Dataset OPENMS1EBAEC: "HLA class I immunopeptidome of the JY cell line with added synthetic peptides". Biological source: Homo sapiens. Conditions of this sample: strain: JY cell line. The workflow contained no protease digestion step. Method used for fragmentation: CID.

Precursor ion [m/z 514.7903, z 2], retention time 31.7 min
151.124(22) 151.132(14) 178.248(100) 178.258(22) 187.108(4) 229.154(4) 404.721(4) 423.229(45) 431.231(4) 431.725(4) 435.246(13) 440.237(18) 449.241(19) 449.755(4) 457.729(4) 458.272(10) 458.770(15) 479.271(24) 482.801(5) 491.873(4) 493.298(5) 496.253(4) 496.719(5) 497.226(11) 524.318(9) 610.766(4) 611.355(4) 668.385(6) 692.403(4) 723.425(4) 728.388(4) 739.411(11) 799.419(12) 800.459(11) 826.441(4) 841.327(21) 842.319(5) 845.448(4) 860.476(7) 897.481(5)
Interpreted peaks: y10^2 479.271, b10^2 449.241, b10-H2O^2 440.237, b8 739.411, b6 524.318, y9 860.476, b10 897.481, b9-H2O^2 404.721, b9 826.441, b7 611.355
Top candidate: APGKGLSQSAL - 0.99
Mods: none
Calculated monoisotopic mass: 1027.5662 Da
Precursor error: -0.2 ppm
Explained intensity: 22%
Bonds covered: 7 of 10
Order not fixed by the main ion series: G3-L6